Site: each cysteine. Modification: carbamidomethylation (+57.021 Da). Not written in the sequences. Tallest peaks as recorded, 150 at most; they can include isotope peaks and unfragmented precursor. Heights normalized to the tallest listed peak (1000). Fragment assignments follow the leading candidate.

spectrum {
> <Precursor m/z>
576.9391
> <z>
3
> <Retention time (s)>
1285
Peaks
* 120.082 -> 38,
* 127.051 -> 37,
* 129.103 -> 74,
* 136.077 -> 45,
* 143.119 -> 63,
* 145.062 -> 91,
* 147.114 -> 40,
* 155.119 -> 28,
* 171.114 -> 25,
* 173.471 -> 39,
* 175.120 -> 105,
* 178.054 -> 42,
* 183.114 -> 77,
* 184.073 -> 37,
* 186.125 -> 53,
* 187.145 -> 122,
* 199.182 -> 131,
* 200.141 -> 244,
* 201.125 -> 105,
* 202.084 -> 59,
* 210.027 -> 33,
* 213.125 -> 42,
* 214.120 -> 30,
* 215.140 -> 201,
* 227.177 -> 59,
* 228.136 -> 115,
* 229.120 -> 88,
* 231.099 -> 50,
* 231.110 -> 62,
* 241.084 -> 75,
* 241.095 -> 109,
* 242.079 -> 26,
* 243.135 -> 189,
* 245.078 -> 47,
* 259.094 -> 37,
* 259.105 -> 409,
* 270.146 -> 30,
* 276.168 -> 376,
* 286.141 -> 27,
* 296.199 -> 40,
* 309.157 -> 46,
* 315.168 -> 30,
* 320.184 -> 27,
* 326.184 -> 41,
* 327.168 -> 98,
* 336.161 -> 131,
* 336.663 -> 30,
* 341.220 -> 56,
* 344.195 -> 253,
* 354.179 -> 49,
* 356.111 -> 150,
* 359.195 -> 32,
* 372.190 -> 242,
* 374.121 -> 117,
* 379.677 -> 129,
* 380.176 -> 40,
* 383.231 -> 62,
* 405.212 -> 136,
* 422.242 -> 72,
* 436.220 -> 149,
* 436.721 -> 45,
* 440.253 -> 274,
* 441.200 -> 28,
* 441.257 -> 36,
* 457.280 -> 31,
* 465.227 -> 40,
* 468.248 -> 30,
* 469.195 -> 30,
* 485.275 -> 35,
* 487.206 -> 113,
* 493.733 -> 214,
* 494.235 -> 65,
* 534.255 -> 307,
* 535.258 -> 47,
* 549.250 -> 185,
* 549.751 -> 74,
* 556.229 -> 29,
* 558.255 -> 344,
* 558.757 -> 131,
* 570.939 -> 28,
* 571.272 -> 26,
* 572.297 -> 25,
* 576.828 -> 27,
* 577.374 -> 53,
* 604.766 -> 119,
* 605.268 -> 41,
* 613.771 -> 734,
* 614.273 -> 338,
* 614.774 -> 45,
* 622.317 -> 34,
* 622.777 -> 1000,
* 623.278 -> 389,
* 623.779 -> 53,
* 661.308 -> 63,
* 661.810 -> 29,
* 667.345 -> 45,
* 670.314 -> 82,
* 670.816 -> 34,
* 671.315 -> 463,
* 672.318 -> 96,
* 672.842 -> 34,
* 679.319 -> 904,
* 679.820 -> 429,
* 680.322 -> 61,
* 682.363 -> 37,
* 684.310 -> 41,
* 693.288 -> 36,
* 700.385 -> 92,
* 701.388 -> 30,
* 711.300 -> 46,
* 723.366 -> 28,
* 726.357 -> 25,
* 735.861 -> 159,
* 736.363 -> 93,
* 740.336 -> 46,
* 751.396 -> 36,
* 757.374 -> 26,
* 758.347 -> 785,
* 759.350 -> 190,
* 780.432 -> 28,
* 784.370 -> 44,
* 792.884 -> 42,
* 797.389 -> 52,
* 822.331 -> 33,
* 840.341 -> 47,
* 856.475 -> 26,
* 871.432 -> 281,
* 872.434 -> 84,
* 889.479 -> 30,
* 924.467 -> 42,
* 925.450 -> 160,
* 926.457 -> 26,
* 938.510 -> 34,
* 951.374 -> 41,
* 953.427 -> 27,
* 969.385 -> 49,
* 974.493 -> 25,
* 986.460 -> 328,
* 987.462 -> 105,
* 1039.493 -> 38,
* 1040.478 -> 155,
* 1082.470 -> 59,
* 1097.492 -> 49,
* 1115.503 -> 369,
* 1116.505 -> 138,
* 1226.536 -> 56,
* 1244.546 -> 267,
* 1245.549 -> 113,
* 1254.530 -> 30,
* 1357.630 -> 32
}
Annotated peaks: 127.051 b2-H2O, 145.062 b2, 175.120 y1, 183.114 LS-H2O internal, 184.073 SN-H2O internal, 199.182 LI-CO internal, 200.141 NL-CO internal, 201.125 LS internal, 202.084 SN internal, 215.140 IE-CO internal, 227.177 LI internal, 228.136 NL internal, 229.120 DL internal, 231.099 ET internal, 231.110 a3, 241.084 EE-H2O internal, 241.095 b3-H2O, 242.079 b3-NH3, 243.135 IE internal, 245.078 ED internal, 259.094 EE internal, 259.105 b3, 276.168 y2, 315.168 SNL internal, 336.161 y5 2+, 336.663 y5 2+ 13C, 341.220 NLI internal, 344.195 a4, 354.179 b4-H2O, 356.111 EED-H2O internal, 372.190 b4, 374.121 EED internal, 379.677 y6 2+, 380.176 y6 2+ 13C, 405.212 y3, 436.220 y7 2+, 436.721 y7 2+ 13C, 457.280 a5, 468.248 b5-NH3, 485.275 b5, 487.206 IEED internal, 493.733 y8 2+, 494.235 y8 2+ 13C, 534.255 y4, 535.258 y4 13C, 549.250 y9-H2O 2+, 549.751 y9-H2O 2+ 13C, 558.255 y9 2+, 558.757 y9 2+ 13C, 570.939 prec-H2O 3+, 571.272 prec-H2O 3+ 13C, 613.771 y10-H2O 2+, 614.273 y10-H2O 2+ 13C, 614.774 y10-H2O 2+ 13C2, 622.777 y10 2+, 623.278 y10 2+ 13C, 623.779 y10 2+ 13C2, 670.314 y11-H2O 2+, 670.816 y11-H2O 2+ 13C, 671.315 y5, 672.318 y5 13C, 679.319 y11 2+, 679.820 y11 2+ 13C, 680.322 y11 2+ 13C2, 735.861 y12 2+, 736.363 y12 2+ 13C, 740.336 y6-H2O, 758.347 y6, 759.350 y6 13C, 784.370 y13-NH3 2+, 792.884 y13 2+, 871.432 y7, 872.434 y7 13C, 986.460 y8, 987.462 y8 13C, 1097.492 y9-H2O, 1115.503 y9, 1116.505 y9 13C, 1226.536 y10-H2O, 1244.546 y10, 1245.549 y10 13C, 1357.630 y11
Best candidate: GSNLIEEDLSHEETR
Estimated confidence: near certain, 99%
Could also be: none
Monoisotopic mass: 1727.7962 Da
Error: -0.4 ppm
Cleavages seen: 13 of 14
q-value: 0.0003
Source protein: Pre-heme d1 synthase (moaA, Q1Q045)
Residues: 220-234
Protein's organism: Kuenenia stuttgartiensis
Measured neutral mass: 1727.795 Da
Residues the ladder does not order: G1-S2

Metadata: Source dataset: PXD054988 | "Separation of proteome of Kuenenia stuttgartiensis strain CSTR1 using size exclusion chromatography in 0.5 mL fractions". The specimen is from Candidatus Kuenenia stuttgartensis. Sample details: run type: fraction series; strain: CSTR1; material: cell extract; extract: size exclusion fraction F3 (0.5 mL); fraction: F3. enzyme=trypsin. Instrument and fragmentation method: Orbitrap Fusion, HCD.